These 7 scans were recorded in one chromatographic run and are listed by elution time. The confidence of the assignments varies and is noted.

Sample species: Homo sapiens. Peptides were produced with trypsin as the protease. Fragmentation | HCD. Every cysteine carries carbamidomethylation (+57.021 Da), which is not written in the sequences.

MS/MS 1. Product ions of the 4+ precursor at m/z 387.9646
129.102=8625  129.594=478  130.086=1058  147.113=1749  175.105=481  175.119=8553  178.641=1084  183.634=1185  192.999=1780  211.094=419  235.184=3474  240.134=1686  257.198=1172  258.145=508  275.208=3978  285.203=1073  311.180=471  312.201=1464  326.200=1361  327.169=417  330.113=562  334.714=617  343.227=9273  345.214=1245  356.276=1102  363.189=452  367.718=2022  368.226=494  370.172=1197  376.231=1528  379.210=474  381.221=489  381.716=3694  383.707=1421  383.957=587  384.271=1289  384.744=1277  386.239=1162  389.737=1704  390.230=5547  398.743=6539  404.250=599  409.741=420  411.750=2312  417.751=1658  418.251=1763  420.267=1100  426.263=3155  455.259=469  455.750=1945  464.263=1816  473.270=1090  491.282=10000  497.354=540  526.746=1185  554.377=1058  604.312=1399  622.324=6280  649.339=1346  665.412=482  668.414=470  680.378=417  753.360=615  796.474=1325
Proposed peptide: RKVLGNQMMSEKK 99%
Protein's organism: Homo sapiens
Assigned peaks: 491.282 is y4 | 129.102 is y1-H2O | 398.743 is b7^2+ | 622.324 is y5 | 390.230 is b7-NH3^2+ | 275.208 is y2 | 455.750 is b8-NH3^2+ | 464.263 is b8^2+ | 147.113 is y1 | 389.737 is b7-H2O^2+ | 240.134 is EK-H2O internal | 383.707 is precursor-NH3^4+ | 604.312 is y5-H2O | 326.200 is b6-NH3^2+ | 796.474 is b7 | 384.271 is b3 | 183.634 is b3-H2O^2+ | 526.746 is y9^2+ | 257.198 is y2-H2O | 386.239 is y3-H2O | 356.276 is a3 | 473.270 is y4-H2O | 285.203 is b2 | 130.086 is y1-NH3 | 554.377 is b5 | 334.714 is b6^2+ | 753.360 is y6 | 404.250 is y3 | 383.957 is precursor-NH3^4+ 13C | 497.354 is b4 | 258.145 is EK internal | 129.594 is y2-NH3^2+ | 668.414 is b6 | 455.259 is b8-H2O^2+

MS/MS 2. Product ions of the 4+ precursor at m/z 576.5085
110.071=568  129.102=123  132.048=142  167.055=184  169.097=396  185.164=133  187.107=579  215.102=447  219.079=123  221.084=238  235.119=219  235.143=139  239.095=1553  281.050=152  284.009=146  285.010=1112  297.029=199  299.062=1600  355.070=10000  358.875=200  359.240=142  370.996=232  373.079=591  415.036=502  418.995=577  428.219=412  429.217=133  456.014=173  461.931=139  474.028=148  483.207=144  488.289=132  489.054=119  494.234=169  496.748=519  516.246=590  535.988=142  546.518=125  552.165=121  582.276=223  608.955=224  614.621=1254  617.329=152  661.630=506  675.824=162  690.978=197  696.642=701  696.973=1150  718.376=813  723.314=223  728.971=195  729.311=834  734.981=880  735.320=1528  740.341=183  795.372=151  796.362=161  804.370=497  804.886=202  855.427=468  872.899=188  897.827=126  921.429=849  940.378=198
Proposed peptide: VDSCPHQEETQHHTEEALR 99%
Protein's organism: Homo sapiens
Assigned peaks: 735.320 is y18^3+ | 614.621 is y15^3+ | 696.973 is y17^3+ | 921.429 is y15^2+ | 718.376 is y6 | 187.107 is a2 | 110.071 is Imm-H | 496.748 is y8^2+ | 804.370 is y13^2+ | 855.427 is y7 | 215.102 is b2 | 428.219 is y7^2+ | 582.276 is y14^3+ | 872.899 is y14^2+ | 740.341 is y12^2+ | 675.824 is y11^2+ | 617.329 is y5 | 795.372 is y13-H2O^2+ | 359.240 is y3 | 488.289 is y4

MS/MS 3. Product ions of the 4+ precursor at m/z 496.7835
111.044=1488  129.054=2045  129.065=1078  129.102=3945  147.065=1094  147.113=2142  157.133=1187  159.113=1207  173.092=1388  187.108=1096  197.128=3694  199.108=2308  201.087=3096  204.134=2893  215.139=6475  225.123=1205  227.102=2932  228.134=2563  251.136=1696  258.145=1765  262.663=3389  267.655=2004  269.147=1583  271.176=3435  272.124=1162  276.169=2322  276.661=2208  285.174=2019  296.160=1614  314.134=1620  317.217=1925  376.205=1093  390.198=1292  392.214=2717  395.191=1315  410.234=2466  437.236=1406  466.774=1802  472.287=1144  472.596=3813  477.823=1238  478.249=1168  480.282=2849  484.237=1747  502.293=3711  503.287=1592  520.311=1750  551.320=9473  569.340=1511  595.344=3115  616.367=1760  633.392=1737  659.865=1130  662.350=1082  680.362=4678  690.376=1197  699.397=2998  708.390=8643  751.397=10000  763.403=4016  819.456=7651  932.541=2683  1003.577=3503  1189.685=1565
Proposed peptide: KKNPTPESVAIGELKGTSK 99%
Protein's organism: Homo sapiens
Assigned peaks: 708.390 is y14^2+ | 819.456 is y8 | 129.102 is b2^2+ | 472.596 is y14^3+ | 502.293 is y10^2+ | 1003.577 is y10 | 595.344 is y12^2+ | 227.102 is PE internal | 392.214 is y4 | 932.541 is y9 | 410.234 is y8^2+ | 276.169 is b5-H2O^2+ | 199.108 is PT internal | 276.661 is b5-NH3^2+ | 147.113 is y1 | 285.174 is b5^2+ | 466.774 is y9^2+ | 258.145 is SVA internal | 616.367 is y6-NH3 | 520.311 is y5 | 484.237 is PESVA internal | 633.392 is y6 | 314.134 is PES internal | 296.160 is PTP internal | 503.287 is y5-NH3 | 1189.685 is y12 | 569.340 is b5 | 159.113 is SV-CO internal | 659.865 is y13^2+ | 187.108 is SV internal

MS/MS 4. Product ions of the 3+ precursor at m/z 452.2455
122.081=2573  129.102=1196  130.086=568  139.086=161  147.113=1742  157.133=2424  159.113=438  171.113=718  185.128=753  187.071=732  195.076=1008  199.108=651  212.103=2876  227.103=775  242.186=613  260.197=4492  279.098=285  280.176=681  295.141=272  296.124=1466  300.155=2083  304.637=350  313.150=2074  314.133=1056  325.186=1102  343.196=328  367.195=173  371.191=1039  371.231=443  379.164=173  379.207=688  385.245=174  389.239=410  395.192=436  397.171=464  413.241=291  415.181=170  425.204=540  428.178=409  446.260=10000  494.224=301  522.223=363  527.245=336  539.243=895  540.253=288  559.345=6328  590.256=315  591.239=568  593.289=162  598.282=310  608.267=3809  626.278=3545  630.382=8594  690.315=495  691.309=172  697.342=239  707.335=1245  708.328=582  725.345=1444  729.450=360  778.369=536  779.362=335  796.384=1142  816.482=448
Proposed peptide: NPTPESVAIGELK 98%
Protein's organism: Homo sapiens
Assigned peaks: 446.260 is y4 | 630.382 is y6 | 559.345 is y5 | 260.197 is y2 | 608.267 is b6-H2O | 626.278 is b6 | 212.103 is b2 | 157.133 is AI-CO internal | 300.155 is IGE internal | 313.150 is b3 | 147.113 is y1 | 296.124 is b3-NH3 | 725.345 is b7 | 707.335 is b7-H2O | 129.102 is y1-H2O | 796.384 is b8 | 314.133 is PES internal | 371.191 is AIGE internal | 195.076 is b2-NH3 | 539.243 is b5 | 227.103 is PE internal | 185.128 is AI internal | 187.071 is GE internal | 171.113 is VA internal | 280.176 is y5^2+ | 199.108 is PT internal | 242.186 is y2-H2O | 130.086 is y1-NH3 | 425.204 is PTPE internal | 778.369 is b8-H2O | 816.482 is y8 | 371.231 is y3-H2O | 389.239 is y3 | 522.223 is b5-NH3 | 729.450 is y7 | 779.362 is b8-NH3 | 598.282 is a6 | 413.241 is IGEL internal | 295.141 is b3-H2O | 415.181 is TPES internal

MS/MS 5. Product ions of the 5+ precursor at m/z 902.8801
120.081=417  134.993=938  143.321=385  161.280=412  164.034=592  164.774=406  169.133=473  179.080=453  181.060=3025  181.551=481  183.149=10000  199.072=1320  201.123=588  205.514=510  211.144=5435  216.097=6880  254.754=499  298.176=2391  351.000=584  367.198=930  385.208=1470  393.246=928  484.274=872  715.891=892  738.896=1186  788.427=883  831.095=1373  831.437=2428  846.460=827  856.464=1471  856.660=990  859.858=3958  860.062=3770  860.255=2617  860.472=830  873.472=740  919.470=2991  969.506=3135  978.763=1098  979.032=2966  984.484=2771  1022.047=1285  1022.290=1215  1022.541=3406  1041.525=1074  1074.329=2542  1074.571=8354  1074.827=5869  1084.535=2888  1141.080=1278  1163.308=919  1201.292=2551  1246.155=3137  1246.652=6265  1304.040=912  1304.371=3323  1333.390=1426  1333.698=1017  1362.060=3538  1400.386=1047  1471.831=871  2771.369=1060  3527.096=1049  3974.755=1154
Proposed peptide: SQPISSPVILQ[+0.9840]FGHAETLLPLLSLMGYFKDKEPLTAYNYK 30% / SQPISSPVILQFGHAETLLPLLSLMGYFKDKEPLTAYNYK as its M+1 isotope 30% / something unlisted 40%
Assigned peaks for the leading candidate: 216.097 is b2 | 1246.652 is y21^2+ 13C | 859.858 is y38^5+ | 860.062 is y38^5+ 13C | 1304.371 is y34^3+ | 1246.155 is y21^2+ | 969.506 is y8 | 1084.535 is y18^2+ | 984.484 is y16^2+ | 860.255 is y38^5+ 13C2 | 1201.292 is y31^3+ | 831.437 is y21^3+ 13C | 298.176 is PIS internal | 385.208 is PISS internal | 1333.390 is y35^3+ | 831.095 is y21^3+ | 199.072 is b2-NH3 | 1141.080 is y19^2+ | 120.081 is Imm-F

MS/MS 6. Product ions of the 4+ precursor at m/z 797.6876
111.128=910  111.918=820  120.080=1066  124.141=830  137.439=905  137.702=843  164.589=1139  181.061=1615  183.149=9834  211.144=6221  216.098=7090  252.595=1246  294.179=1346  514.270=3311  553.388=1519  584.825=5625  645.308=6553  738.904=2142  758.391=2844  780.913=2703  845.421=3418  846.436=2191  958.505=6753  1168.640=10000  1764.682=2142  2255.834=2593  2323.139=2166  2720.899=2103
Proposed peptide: SQPISSPVILQFGHAETLLPLLSLMGYFK as its M+1 isotope 90%
Protein's organism: Homo sapiens
Assigned peaks: 1168.640 is y10 | 183.149 is PI-CO internal | 216.098 is b2 | 958.505 is y8 | 645.308 is y5 | 211.144 is PI internal | 584.825 is y10^2+ | 845.421 is y7 | 514.270 is y4 | 758.391 is y6 | 846.436 is b16^2+ | 294.179 is y2 | 120.080 is Imm-F

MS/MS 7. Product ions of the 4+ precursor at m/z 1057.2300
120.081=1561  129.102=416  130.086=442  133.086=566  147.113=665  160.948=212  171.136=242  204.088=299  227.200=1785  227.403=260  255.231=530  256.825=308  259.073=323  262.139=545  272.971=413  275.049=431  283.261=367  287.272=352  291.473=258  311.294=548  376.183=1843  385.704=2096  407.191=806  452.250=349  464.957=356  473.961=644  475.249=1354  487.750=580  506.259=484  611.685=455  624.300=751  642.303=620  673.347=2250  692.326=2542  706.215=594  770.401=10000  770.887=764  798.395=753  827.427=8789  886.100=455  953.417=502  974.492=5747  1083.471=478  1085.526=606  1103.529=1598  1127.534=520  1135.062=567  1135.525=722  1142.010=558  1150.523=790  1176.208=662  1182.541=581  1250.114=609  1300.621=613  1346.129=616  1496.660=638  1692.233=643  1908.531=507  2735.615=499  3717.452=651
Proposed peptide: CMDSSAAFLQGLWQHYHPGLPPPDVADMEFGPPTVNDK as its M+1 isotope 35% / CMDSSAAFLQ[+0.9840]GLWQHYHPGLPPPDVADMEFGPPTVNDK 25% / CMDSSAAFLQGLWQ[+0.9840]HYHPGLPPPDVADMEFGPPTVNDK 25%
Protein's organism: Homo sapiens
Assigned peaks for the leading candidate: 770.401 is y7 | 827.427 is y8 | 974.492 is y9 | 673.347 is y6 | 385.704 is y7^2+ | 376.183 is y3 | 1103.529 is y10 | 120.081 is Imm-F | 475.249 is y4 | 407.191 is PPPD internal | 1150.523 is b20^2+ | 624.300 is PPTVND internal | 147.113 is y1 | 1085.526 is y10-H2O | 487.750 is y9^2+ | 1142.010 is b20-NH3^2+ | 262.139 is y2 | 506.259 is PPPDV internal | 130.086 is y1-NH3 | 129.102 is y1-H2O